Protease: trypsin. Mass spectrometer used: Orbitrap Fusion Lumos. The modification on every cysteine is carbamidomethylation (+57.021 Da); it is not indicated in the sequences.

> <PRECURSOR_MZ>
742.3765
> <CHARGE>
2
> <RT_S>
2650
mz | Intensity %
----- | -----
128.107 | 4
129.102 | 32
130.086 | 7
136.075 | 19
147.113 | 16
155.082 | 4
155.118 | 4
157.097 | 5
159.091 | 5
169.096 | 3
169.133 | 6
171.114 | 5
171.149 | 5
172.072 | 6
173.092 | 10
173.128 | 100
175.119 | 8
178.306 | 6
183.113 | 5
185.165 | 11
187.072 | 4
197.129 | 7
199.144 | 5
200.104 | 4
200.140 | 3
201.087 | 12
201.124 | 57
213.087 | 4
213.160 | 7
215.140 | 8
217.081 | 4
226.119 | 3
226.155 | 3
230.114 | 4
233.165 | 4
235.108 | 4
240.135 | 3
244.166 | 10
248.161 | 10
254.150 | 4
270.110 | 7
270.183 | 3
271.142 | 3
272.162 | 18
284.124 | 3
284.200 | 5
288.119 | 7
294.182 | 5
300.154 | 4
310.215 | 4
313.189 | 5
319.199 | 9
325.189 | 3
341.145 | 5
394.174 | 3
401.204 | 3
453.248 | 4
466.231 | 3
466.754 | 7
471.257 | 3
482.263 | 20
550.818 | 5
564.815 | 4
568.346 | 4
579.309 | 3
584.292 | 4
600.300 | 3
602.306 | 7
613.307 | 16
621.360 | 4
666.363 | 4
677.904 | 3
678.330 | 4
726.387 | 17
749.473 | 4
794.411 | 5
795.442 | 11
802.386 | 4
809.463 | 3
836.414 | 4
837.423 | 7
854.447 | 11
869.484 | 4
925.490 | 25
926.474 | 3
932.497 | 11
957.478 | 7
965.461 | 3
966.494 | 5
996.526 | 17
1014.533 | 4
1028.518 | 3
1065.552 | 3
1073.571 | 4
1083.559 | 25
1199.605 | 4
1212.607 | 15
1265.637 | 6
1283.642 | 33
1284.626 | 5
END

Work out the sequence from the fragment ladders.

Taking the precursor at m/z 742.3765 with its charge of 2+, we get a neutral mass of 1482.738 Da.

y ions in order from the C-terminus, measured from water plus a proton (19.018):
y1 147.113: +128.095 = K
y2 248.161: +101.048 = T
y3 319.199: +71.038 = A
y4 482.263: +163.064 = Y
y5 613.307: +131.044 = M
y6 726.387: +113.080 = L/I
y7 854.447: +128.060 = Q
y8 925.490: +71.043 = A
y9 996.526: +71.036 = A
y10 1083.559: +87.033 = S
y11 1212.607: +129.048 = E
y12 1283.642: +71.035 = A
End of the y ladder to MH+: 200.10 = a gap, perhaps L/I + S, or T + V

b ions read from the N-terminal end; the starting point is a proton (1.007):
b2 201.124: +200.117 = a gap, perhaps L/I + S, or T + V
b3 272.162: +71.038 = A
b4 401.204: +129.042 = E

That gives (200.117 Da)AESAAQLMYATK; these steps do not settle the rest. L = Leu or Ile.

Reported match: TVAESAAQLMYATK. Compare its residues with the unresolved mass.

TV accounts for the 200.117 gap (calc. 200.116).
Total: 1482.739 Da calculated, 1482.738 Da from the precursor.

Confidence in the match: 0.99
Peak annotations: y1-H2O (129.10); y1-NH3 (130.09); Y immonium (136.08); y1 (147.11); int. AT-H2O (155.08); int. VA (171.11); int. AT (173.09); a2 (173.13); b2-H2O (183.11); int. AQ (200.10); int. AE (201.09); b2 (201.12); int. ES (217.08); int. SAA (230.11); int. YA (235.11); a3 (244.17); y2 (248.16); b3-H2O (254.15); int. AES-H2O (270.11); int. AAQ (271.14); b3 (272.16); int. AES (288.12); int. AQL (313.19); y3 (319.20); b4 (401.20); y4 (482.26); y5 (613.31); y6 (726.39); y7-NH3 (837.42); y7 (854.45); y8 (925.49); y9 (996.53); y10-H2O (1065.55); y10 (1083.56); y11 (1212.61); y12-H2O (1265.64); y12 (1283.64)